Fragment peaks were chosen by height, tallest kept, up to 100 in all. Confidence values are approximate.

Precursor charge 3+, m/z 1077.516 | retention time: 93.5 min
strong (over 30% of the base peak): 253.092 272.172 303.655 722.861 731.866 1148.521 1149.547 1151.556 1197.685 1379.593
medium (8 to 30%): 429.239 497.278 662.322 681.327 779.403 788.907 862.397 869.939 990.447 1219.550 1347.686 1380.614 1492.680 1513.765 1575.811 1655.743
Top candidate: DHLGDNRTELPLTLYLC[+57.0215]AGTQAESAQSNR
Probability: 90%
Runners-up: -
Calculated mass: 3229.5422 Da
Intensity explained: 53%
Cleavages seen: 11 of 28
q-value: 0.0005
Protein match: Glutamate-rich WD repeat-containing protein 1 (GRWD1, Q9BQ67)
Location: 74-102
Species: Homo sapiens
Observed mass: 3229.526 Da
Annotation: y6 (662.32); y8 (862.40); y9 (990.45); y11 (1148.52); y12 (1219.55); y13 (1379.59); y14 (1492.68); y15 (1655.74); b2 (253.09); b10 (1151.56); b13++ (731.87); b14 (1575.81); b15++ (869.94); b13-H2O++ (722.86); b14-H2O++ (779.40)

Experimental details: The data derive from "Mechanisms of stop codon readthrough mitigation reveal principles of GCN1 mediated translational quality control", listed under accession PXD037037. Species listed for the study: Caenorhabditis elegans and Homo sapiens. Proteins were subjected to digestion with trypsin. Data were collected with HCD fragmentation on Q Exactive HF.